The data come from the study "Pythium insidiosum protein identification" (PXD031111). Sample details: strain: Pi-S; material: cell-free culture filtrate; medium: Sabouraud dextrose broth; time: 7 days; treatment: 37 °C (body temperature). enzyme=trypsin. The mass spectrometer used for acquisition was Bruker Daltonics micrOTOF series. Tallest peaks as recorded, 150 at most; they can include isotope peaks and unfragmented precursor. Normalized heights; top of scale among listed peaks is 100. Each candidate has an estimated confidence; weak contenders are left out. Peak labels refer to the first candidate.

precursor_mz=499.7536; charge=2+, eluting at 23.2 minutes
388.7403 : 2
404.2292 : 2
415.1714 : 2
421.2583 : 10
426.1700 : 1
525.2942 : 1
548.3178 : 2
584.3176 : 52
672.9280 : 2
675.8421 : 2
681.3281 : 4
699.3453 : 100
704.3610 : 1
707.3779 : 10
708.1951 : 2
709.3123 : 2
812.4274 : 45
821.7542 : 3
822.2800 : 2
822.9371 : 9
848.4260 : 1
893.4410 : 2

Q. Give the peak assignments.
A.
y3 421.26
y4 584.32
y5 699.35
y6 812.43
y3-NH3 404.23
y5-H2O 681.33

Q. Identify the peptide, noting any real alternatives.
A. DALDYFVR, 0.99